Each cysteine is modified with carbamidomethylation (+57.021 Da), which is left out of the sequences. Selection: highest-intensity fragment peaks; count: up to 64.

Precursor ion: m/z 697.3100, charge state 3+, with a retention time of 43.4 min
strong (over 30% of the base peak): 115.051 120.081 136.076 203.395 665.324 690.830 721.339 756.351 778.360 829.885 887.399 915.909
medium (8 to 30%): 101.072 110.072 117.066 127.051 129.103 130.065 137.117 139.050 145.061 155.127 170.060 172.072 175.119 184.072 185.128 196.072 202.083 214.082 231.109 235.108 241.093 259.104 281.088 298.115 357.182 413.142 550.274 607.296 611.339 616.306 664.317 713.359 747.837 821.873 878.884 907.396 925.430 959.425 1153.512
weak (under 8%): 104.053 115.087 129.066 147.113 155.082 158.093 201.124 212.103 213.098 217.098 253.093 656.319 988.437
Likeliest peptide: GGGSGNFM(ox)GRGGNFGGGGGNFGR (prob. 99%)
PTMs: oxidation on M8; Mass error: +7.1 ppm; Protein's organism: Homo sapiens; Measured neutral mass: 2088.908 Da; Order not shown by the fragments: G5-R10, G11-N13, G19-G22
Labelled peaks: 778.36 (y9+); 120.08 (imm(F)); 721.34 (y8+); 115.05 (b2+); 172.07 (b3+); 664.32 (y7+); 184.07 (GGS-H2O internal); 175.12 (y1+); 259.10 (b4+); 202.08 (GGS internal); 607.30 (y6+); 925.43 (y10+); 298.12 (b5-H2O+); 241.09 (b4-H2O+); 1153.51 (y13+); 550.27 (y5+); 413.14 (b6-NH3+); 231.11 (a4+); 158.09 (y1-NH3+); 988.44 (y21++); 104.05 (imm(M))

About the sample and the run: Material from Homo sapiens was analysed. Experimental condition: strain: HEK293; material: cells; method: SILAC labelling; fraction: 09. For digestion, trypsin was used. Fragmentation was done with HCD.